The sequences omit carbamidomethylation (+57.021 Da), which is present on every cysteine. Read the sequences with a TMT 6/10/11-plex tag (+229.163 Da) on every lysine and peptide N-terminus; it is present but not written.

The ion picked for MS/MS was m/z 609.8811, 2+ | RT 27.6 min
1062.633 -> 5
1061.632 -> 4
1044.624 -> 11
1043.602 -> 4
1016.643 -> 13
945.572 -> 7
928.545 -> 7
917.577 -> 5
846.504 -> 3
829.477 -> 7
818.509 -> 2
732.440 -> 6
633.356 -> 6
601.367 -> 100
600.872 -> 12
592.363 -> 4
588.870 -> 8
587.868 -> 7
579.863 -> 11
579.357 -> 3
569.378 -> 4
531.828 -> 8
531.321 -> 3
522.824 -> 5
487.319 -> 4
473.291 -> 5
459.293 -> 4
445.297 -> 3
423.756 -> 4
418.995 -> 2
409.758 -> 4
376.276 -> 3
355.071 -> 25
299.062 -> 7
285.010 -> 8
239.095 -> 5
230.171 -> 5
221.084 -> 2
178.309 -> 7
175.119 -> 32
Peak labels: 175.119 is y1+, 230.171 is intact tag, 423.756 is b5++, 473.291 is b6++, 487.319 is b2+, 522.824 is b7++, 569.378 is y5+, 600.872 is p-H2O++, 601.367 is p-NH3++, 633.356 is b3-NH3+, 732.440 is y6+, 818.509 is a5+, 829.477 is b5-NH3+, 846.504 is b5+, 917.577 is a6+, 928.545 is b6-NH3+, 945.572 is b6+
Call: TRYPVVVR (99%)
Formula: C53[13C]4H96N15[15N]O13
Calculated monoisotopic mass: 1217.7447 Da
Backbone bonds with an ion: 5 of 7
Observed mass: 1217.748 Da
Residues whose order the peaks leave open: T1-R2, P4-V5

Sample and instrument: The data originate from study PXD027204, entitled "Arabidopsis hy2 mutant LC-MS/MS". This one is from Arabidopsis thaliana. Recorded for this sample: strain: Col-4; material: seedlings; genotype: wild type; medium: half-strength Murashige and Skoog, 1% sucrose, agar; fraction: 5. The digesting enzyme was trypsin. Instrument used: Orbitrap Fusion Lumos. Fragmentation used: HCD.